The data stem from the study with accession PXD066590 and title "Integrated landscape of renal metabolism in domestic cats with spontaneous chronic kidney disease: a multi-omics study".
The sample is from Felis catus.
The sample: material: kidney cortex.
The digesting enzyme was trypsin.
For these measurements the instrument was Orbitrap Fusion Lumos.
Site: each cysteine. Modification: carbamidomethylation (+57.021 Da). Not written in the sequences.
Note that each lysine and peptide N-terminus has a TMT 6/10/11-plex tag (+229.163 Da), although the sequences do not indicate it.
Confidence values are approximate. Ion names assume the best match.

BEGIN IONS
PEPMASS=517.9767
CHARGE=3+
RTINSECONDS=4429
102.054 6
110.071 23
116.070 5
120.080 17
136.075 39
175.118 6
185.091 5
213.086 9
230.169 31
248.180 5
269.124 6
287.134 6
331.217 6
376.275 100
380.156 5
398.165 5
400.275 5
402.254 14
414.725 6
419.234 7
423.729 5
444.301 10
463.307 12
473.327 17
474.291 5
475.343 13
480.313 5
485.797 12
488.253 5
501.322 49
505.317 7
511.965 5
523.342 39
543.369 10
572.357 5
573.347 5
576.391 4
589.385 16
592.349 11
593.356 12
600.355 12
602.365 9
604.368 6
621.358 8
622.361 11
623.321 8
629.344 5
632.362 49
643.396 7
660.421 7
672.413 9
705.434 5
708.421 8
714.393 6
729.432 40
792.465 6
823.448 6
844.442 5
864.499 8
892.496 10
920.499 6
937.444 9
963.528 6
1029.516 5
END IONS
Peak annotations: 376.28: y1 | 475.34: y2 | 589.39: y3 | 660.42: y4 | 331.22: b1 | 444.30: b2 | 543.37: b3 | 672.41: b4 | 729.43: b5 | 892.50: b6 | 963.53: b7 | 572.36: y3-NH3 | 643.40: y4-NH3 | 864.50: a6 | 102.05: imm E | 136.08: imm Y | 230.17: tag ion
Peptide candidates:
* TIVEGYANVK (0.99)
Protein: VPS50 subunit of EARP/GARPII complex (VPS50, A0ABI7WNQ4); Location: 857-866; Measured neutral mass: 1550.908 Da